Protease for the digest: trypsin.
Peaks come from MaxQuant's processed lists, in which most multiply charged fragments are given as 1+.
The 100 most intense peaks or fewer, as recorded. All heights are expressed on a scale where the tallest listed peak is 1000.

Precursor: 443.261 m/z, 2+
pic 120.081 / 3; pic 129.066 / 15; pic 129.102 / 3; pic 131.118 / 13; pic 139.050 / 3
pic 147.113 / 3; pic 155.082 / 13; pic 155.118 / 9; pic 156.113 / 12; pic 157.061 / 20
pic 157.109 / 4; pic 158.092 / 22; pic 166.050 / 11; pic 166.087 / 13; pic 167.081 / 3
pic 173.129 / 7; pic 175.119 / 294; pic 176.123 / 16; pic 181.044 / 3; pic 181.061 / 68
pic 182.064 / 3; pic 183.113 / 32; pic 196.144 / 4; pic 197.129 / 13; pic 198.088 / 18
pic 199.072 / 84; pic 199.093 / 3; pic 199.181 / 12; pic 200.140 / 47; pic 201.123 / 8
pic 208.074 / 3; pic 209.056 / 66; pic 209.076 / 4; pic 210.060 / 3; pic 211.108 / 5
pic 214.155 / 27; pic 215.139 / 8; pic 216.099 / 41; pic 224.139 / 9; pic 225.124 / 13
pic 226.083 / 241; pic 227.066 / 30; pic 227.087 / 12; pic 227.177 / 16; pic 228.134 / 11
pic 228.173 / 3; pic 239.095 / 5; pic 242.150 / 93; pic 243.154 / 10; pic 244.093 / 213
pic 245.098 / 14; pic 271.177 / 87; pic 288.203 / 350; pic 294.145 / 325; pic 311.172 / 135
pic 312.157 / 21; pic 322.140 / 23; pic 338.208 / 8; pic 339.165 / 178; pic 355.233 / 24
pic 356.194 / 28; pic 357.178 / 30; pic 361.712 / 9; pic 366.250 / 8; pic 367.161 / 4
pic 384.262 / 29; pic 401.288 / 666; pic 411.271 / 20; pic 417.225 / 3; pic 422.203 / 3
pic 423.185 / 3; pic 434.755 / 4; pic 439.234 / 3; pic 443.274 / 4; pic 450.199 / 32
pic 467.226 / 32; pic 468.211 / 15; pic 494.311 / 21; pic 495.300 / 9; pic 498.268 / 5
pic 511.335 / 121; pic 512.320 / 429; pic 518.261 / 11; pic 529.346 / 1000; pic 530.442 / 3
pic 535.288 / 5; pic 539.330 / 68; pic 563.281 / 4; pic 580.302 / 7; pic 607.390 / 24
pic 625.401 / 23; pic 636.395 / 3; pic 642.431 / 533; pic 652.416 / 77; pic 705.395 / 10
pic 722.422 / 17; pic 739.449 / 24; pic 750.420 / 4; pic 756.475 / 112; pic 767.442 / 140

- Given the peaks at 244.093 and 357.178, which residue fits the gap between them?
  The residue matching the gap of 113.085 is leucine or isoleucine (L/I), residue mass 113.084.

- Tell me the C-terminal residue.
  That is arginine (R).

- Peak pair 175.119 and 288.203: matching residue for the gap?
  The interval measures 113.084 and matches leucine or isoleucine (L/I), residue mass 113.084.

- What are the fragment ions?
  157.109 is y1-H2O; 158.092 is y1-NH3; 175.119 is y1; 176.123 is y1 M+1; 199.181 is internal IL-CO; 200.140 is internal NI-CO; 214.155 is internal IQ-CO; 216.099 is a2; 226.083 is b2-H2O; 227.066 is b2-NH3; 227.087 is b2-H2O M+1; 227.177 is internal IL; 228.134 is internal NI; 242.150 is internal IQ; 243.154 is internal IQ M+1; 244.093 is b2; 245.098 is b2 M+1; 271.177 is y2-NH3; 288.203 is y2; 339.165 is b3-H2O; 355.233 is internal IQI; 356.194 is internal NIQ; 357.178 is b3; 384.262 is y3-NH3; 401.288 is y3; 467.226 is b4-H2O; 468.211 is b4-NH3; 511.335 is y4-H2O; 512.320 is y4-NH3; 529.346 is y4; 625.401 is y5-NH3; 642.431 is y5; 739.449 is y6-NH3; 756.475 is y6

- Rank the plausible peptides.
  ENIQILR - almost certain, 99%